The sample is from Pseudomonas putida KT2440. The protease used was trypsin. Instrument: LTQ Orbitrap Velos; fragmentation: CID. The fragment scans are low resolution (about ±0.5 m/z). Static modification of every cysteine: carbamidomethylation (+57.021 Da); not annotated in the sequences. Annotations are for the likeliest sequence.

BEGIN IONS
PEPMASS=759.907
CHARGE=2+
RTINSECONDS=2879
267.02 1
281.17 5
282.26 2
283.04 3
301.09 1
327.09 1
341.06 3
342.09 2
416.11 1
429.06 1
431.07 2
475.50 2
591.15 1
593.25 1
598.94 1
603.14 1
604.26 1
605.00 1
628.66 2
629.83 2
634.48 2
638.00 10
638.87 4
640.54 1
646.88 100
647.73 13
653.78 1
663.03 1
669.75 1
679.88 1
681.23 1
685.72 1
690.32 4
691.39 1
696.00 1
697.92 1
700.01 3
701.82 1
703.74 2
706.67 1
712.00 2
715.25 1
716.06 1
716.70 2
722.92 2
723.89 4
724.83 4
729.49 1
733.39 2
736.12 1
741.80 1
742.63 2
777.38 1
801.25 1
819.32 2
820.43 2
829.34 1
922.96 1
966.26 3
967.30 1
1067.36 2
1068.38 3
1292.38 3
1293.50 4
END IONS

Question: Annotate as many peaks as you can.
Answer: 690.32 y7; 966.26 y9; 1067.36 y10; 1292.38 y12; 646.88 y12^2; 700.01 b6; 638.00 y12-18^2; 691.39 y7 iso1; 967.30 y9 iso1

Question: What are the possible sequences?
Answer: LLPQTFEGGTLQSK (98%)

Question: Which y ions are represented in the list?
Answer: y7, y9, y10 and y12.

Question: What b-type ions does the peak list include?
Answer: b6.